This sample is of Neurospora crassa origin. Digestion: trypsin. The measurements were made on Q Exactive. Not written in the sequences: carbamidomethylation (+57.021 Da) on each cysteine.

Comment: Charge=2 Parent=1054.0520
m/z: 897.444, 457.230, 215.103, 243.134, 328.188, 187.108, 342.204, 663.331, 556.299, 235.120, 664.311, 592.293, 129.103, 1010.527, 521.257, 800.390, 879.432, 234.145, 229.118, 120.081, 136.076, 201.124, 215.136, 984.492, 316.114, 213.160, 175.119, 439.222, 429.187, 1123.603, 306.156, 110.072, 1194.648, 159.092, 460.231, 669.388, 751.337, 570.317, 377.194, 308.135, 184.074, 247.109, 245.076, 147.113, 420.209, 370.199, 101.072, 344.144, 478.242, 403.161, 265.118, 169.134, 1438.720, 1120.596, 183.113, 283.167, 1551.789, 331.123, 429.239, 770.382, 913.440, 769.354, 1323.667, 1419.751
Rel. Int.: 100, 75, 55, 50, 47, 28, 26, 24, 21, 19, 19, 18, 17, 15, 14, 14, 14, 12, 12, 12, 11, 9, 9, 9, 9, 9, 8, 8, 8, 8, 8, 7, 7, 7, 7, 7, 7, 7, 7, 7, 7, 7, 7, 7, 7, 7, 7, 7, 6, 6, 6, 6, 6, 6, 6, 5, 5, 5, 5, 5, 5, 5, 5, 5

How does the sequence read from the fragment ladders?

Precursor m/z = 1054.0520, charge = 2+, neutral mass = 2106.089 Da.

For the y series, read from the C-terminus and start from water plus a proton (19.018):
y1 147.113: +128.095 = K
y2 234.145: +87.032 = S
y(n) 420.209: +186.064 = a gap consistent with W, or A + D, or E + G
y(n) 521.257: +101.048 = T
y(n) 592.293: +71.036 = A
y(n) 663.331: +71.038 = A
y(n) 800.390: +137.059 = H
y(n) 897.444: +97.054 = P
y(n) 1010.527: +113.083 = L/I
y(n) 1123.603: +113.076 = L/I
y(n) 1194.648: +71.045 = A
y(n) 1438.720: +244.072 = a gap consistent with D + E, or M(+15.99) + P
y(n) 1551.789: +113.069 = L/I
Going from the last y ion to the whole peptide (MH+): 555.31 = residues not identified by this step

The b ions, taken from the N-terminus, build up from a proton (1.007):
b2 215.103: +214.096 = a gap consistent with D + V
b3 328.188: +113.085 = L/I
b4 457.230: +129.042 = E
b5 556.299: +99.069 = V
b6 669.388: +113.089 = L/I
b(n) 984.492: +315.104 = a gap consistent with E + W

Putting the steps together: <gap 214.096>LEVL<gap 244.072>ALLPHAAT<gap 186.064>SK. This is not a full sequence. I and L are not distinguished.

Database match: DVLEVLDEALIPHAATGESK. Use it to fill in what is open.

- DV: calculated 214.095, observed 214.096
- DE: calculated 244.070, observed 244.072
- GE: calculated 186.064, observed 186.064
Its calculated mass is 2106.084 Da, and the precursor gives 2106.089.

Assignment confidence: 99%
Fragment assignments:
- imm H, 110.072
- y1-H2O, 129.103
- y1, 147.113
- a2, 187.108
- internal EV-CO, 201.124
- internal VL, 213.160
- b2, 215.103
- internal EV, 229.118
- y2, 234.145
- internal PH, 235.120
- internal LE, 243.134
- internal DE, 245.076
- internal PHA, 306.156
- internal DEA, 316.114
- b3, 328.188
- internal VLE, 342.204
- internal PHAA, 377.194
- y4, 420.209
- b4-H2O, 439.222
- b4, 457.230
- internal PHAAT, 478.242
- y5, 521.257
- b5, 556.299
- y6, 592.293
- y7, 663.331
- b6, 669.388
- y8, 800.390
- y9-H2O, 879.432
- y9, 897.444
- b9, 984.492
- y10, 1010.527
- y11, 1123.603
- y12, 1194.648
- y14, 1438.720
- y15, 1551.789